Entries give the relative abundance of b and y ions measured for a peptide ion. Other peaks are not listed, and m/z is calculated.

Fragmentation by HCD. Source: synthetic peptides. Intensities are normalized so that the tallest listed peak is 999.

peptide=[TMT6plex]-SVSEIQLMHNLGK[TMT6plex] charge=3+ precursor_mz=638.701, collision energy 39
317.2022 / 60 [b1]
376.2757 / 150 [y1]
399.2452 / 330 [y5^2]
416.2707 / 110 [b2]
433.2972 / 769 [y2]
464.7654 / 50 [y6^2]
503.3027 / 100 [b3]
521.3074 / 30 [y7^2]
546.3813 / 609 [y3]
627.8394 / 90 [b9^2]
632.3453 / 999 [b4]
641.8788 / 20 [y9^2]
660.4242 / 869 [y4]
684.8608 / 170 [b10^2]
741.4028 / 40 [b11^2]
745.4293 / 519 [b5]
797.4831 / 360 [y5]
873.4879 / 829 [b6]
928.5236 / 140 [y6]
986.5720 / 420 [b7]
1041.6077 / 50 [y7]
1117.6124 / 250 [b8]
1169.6663 / 20 [y8]

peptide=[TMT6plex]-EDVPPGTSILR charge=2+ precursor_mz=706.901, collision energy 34
175.1190 / 261 [y1]
359.2128 / 130 [b1]
474.2397 / 999 [b2]
573.3082 / 521 [b3]
670.3609 / 87 [b4]
743.4410 / 87 [y7]
824.4351 / 43 [b6]
840.4938 / 608 [y8]
939.5622 / 434 [y9]
1012.5148 / 87 [b8]
1054.5891 / 87 [y10]
1125.5989 / 43 [b9]
1238.6830 / 43 [b10]

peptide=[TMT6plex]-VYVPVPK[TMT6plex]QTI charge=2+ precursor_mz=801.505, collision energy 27
329.2386 / 509 [b1]
492.3019 / 380 [b2]
506.3236 / 20 [y7^2]
555.8578 / 10 [y8^2]
591.3704 / 999 [b3]
621.4047 / 100 [b7^2]
685.4340 / 160 [b8^2]
688.4232 / 10 [b4]
735.9579 / 140 [b9^2]
787.4915 / 210 [b5]
815.5188 / 380 [y5]
914.5872 / 20 [y6]
1011.6400 / 569 [y7]
1110.7084 / 70 [y8]
1273.7717 / 140 [y9]

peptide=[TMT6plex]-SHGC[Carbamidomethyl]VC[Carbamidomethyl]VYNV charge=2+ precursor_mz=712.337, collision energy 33
232.1292 / 80 [y2]
317.2022 / 20 [b1]
385.6945 / 300 [b5^2]
395.1925 / 40 [y3]
454.2611 / 70 [b2]
465.7098 / 999 [b6^2]
511.2826 / 40 [b3]
515.2440 / 350 [b7^2]
596.7757 / 40 [b8^2]
653.7971 / 50 [b9^2]
654.2916 / 210 [y5]
671.3132 / 110 [b4]
770.3817 / 170 [b5]
930.4124 / 120 [b6]
1029.4807 / 110 [b7]
1192.5441 / 40 [b8]

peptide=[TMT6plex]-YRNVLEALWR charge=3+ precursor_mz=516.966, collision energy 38
175.1190 / 646 [y1]
275.1710 / 235 [b2^2]
332.1924 / 235 [b3^2]
361.1983 / 176 [y2]
381.7266 / 118 [b4^2]
438.2687 / 118 [b5^2]
474.2823 / 118 [y3]
502.7899 / 705 [b6^2]
538.3085 / 999 [b7^2]
545.3195 / 470 [y4]
594.8505 / 529 [b8^2]
674.3621 / 588 [y5]
687.8902 / 118 [b9^2]
787.4461 / 294 [y6]
886.5145 / 118 [y7]
1000.5574 / 59 [y8]
1075.6097 / 118 [b7]

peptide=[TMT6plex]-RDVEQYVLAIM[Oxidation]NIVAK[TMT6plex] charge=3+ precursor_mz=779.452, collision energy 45
251.1528 / 80 [b2^2]
376.2757 / 889 [y1]
386.2713 / 110 [b1]
429.2375 / 689 [b5^2]
447.3128 / 719 [y2]
501.2982 / 70 [b2]
510.7692 / 999 [b6^2]
546.3813 / 649 [y3]
560.3034 / 749 [b7^2]
600.3667 / 50 [b3]
616.8455 / 509 [b8^2]
652.3640 / 310 [b9^2]
659.4653 / 120 [y4]
729.4092 / 190 [b4]
773.5082 / 140 [y5]
857.4678 / 250 [b5]
1020.5312 / 330 [b6]
1119.5996 / 260 [b7]
1232.6836 / 100 [b8]
1303.7208 / 160 [b9]

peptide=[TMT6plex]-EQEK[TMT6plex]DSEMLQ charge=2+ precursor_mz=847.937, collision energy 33
147.0764 / 180 [y1]
260.1605 / 90 [y2]
359.2128 / 150 [b1]
391.2010 / 10 [y3]
487.2714 / 100 [b2]
544.8030 / 719 [b5^2]
588.3190 / 140 [b6^2]
616.3140 / 100 [b3]
652.8403 / 999 [b7^2]
718.3606 / 979 [b8^2]
774.9026 / 549 [b9^2]
973.5718 / 10 [b4]
1079.5604 / 30 [y7]
1088.5988 / 50 [b5]
1175.6309 / 20 [b6]
1208.6030 / 30 [y8]
1304.6735 / 70 [b7]
1336.6616 / 20 [y9]
1435.7139 / 40 [b8]
1548.7980 / 10 [b9]

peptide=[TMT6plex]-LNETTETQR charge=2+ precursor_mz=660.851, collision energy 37
175.1190 / 949 [y1]
303.1775 / 160 [y2]
343.2543 / 549 [b1]
404.2252 / 799 [y3]
457.2972 / 330 [b2]
533.2678 / 80 [y4]
586.3398 / 519 [b3]
634.3155 / 140 [y5]
687.3875 / 440 [b4]
735.3632 / 529 [y6]
788.4351 / 470 [b5]
864.4058 / 220 [y7]
917.4777 / 999 [b6]
978.4487 / 799 [y8]
1018.5255 / 340 [b7]
1146.5840 / 330 [b8]

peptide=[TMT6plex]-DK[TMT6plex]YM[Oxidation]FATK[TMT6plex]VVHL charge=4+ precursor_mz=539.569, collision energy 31
132.1019 / 23 [y1]
269.1608 / 488 [y2]
345.1971 / 11 [b1]
351.7312 / 23 [b2^2]
368.2292 / 57 [y3]
433.2628 / 23 [b3^2]
467.2976 / 11 [y4]
563.6598 / 295 [b8^3]
580.3148 / 57 [b5^2]
596.6826 / 522 [b9^3]
604.3600 / 11 [y11^3]
615.8333 / 34 [b6^2]
629.7054 / 999 [b10^3]
675.3917 / 68 [b11^3]

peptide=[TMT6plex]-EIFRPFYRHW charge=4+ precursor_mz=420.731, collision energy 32
205.0972 / 235 [y1]
342.1561 / 82 [y2]
359.2128 / 611 [b1]
388.2368 / 435 [b4^2]
436.7632 / 106 [b5^2]
441.2366 / 71 [y9^3]
446.9222 / 846 [b8^3]
472.2969 / 423 [b2]
492.6085 / 505 [b9^3]
510.2974 / 223 [b6^2]
531.2750 / 59 [y7^2]
591.8291 / 376 [b7^2]
604.8093 / 329 [y8^2]
619.3653 / 118 [b3]
661.3513 / 588 [y9^2]
669.8796 / 999 [b8^2]
808.3889 / 118 [y5]
905.4417 / 188 [y6]

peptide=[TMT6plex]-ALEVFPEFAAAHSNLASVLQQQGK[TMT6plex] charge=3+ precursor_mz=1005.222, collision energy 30
301.2073 / 190 [b1]
376.2757 / 170 [y1]
414.2914 / 160 [b2]
433.2972 / 450 [y2]
543.3340 / 320 [b3]
561.3558 / 440 [y3]
642.4024 / 460 [b4]
689.4144 / 529 [y4]
751.4304 / 20 [y12^2]
756.9061 / 420 [b12^2]
789.4708 / 999 [b5]
800.4221 / 609 [b13^2]
817.4730 / 649 [y5]
819.9599 / 430 [y13^2]
855.4785 / 160 [y14^2]
857.4435 / 549 [b14^2]
886.5236 / 20 [b6]
890.9970 / 100 [y15^2]
913.9855 / 849 [b15^2]
926.5156 / 50 [y16^2]
930.5570 / 989 [y6]
949.5042 / 749 [b16^2]
993.0201 / 280 [b17^2]
1015.5662 / 380 [b7]
1029.6254 / 350 [y7]
1042.5543 / 200 [b18^2]
1099.0963 / 270 [b19^2]
1113.0974 / 160 [y19^2]
1116.6575 / 859 [y8]
1162.6345 / 170 [b8]
1163.1256 / 170 [b20^2]
1187.6946 / 909 [y9]
1227.1549 / 120 [b21^2]
1233.6716 / 230 [b9]
1236.1659 / 70 [y21^2]
1291.1842 / 80 [b22^2]
1300.7786 / 260 [y10]
1304.7089 / 370 [b10]
1319.6949 / 30 [b23^2]
1357.2291 / 40 [y23^2]
1375.7460 / 729 [b11]
1414.8215 / 350 [y11]
1501.8535 / 500 [y12]
1512.8048 / 60 [b12]
1638.9125 / 170 [y13]
1709.9496 / 40 [y14]
1780.9867 / 20 [y15]
1852.0238 / 20 [y16]

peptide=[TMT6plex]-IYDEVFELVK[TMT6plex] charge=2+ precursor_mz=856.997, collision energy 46
343.2543 / 549 [b1]
376.2757 / 450 [y1]
475.3441 / 190 [y2]
506.3176 / 180 [b2]
588.4282 / 130 [y3]
621.3445 / 999 [b3]
717.4708 / 50 [y4]
750.3871 / 709 [b4]
849.4556 / 290 [b5]
864.5392 / 50 [y5]
963.6076 / 10 [y6]
996.5240 / 120 [b6]
1125.5665 / 100 [b7]
1238.6506 / 10 [b8]

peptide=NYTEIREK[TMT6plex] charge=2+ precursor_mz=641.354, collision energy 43
278.1135 / 879 [b2]
376.2757 / 829 [y1]
379.1612 / 210 [b3]
387.7554 / 999 [y4^2]
502.8005 / 110 [y6^2]
505.3183 / 799 [y2]
508.2038 / 250 [b4]
777.3890 / 180 [b6]

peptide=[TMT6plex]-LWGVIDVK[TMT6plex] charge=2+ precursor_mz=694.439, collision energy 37
343.2543 / 809 [b1]
376.2757 / 400 [y1]
475.3441 / 999 [y2]
529.3336 / 290 [b2]
586.3550 / 340 [b3]
590.3711 / 330 [y3]
685.4235 / 430 [b4]
703.4551 / 300 [y4]
798.5075 / 170 [b5]
802.5236 / 90 [y5]
859.5450 / 390 [y6]
913.5345 / 669 [b6]
1012.6029 / 130 [b7]
1045.6244 / 509 [y7]